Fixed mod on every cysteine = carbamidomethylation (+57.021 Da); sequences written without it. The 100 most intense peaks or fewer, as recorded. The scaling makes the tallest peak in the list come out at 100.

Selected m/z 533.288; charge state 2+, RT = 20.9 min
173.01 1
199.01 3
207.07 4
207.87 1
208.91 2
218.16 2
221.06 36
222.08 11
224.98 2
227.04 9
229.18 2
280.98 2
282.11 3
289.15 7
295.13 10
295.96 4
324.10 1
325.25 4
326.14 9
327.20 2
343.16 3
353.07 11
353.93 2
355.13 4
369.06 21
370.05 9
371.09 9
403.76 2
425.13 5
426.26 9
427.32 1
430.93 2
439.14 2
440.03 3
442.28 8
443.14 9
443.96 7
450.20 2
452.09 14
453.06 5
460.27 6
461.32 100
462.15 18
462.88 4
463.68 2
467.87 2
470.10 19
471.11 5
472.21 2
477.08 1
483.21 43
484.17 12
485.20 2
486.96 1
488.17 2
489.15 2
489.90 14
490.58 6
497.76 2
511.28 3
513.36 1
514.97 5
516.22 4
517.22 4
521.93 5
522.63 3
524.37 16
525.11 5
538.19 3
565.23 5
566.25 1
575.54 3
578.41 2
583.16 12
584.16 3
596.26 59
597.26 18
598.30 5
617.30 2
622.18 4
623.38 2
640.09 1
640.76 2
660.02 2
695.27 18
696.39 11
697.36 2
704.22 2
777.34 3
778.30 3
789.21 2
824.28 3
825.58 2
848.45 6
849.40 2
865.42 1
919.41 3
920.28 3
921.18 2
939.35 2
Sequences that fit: {"SGPEVLGHAAK": "very high, 99%"}
Mods: none | Chemical formula: C46H76N14O15 | Matched intensity: 56% | Bonds covered: 9 of 10 | Measured neutral mass: 1064.561 Da | Stretches of unproven order: P3-E4
Peak assignments: 461.32 -> y9++; 596.26 -> y6; 483.21 -> y5; 470.10 -> b5; 695.27 -> y7; 597.26 -> y6 isotope; 524.37 -> prec-H2O++; 452.09 -> b5-H2O; 489.90 -> y10++; 583.16 -> b6; 484.17 -> y5 isotope; 353.07 -> b4-H2O; 426.26 -> y4; 371.09 -> b4; 289.15 -> y3; 848.45 -> b9; 565.23 -> b6-H2O; 453.06 -> b5-H2O isotope; 471.11 -> b5 isotope; 622.18 -> b7-H2O; 777.34 -> b8; 343.16 -> a4; 584.16 -> b6 isotope; 919.41 -> b10; 353.93 -> b4-H2O isotope; 849.40 -> b9 isotope; 566.25 -> b6-H2O isotope; 427.32 -> y4 isotope

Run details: The peptides result from digestion with trypsin. The data were collected using CID fragmentation. Expect fragment mass errors of up to 0.5 m/z.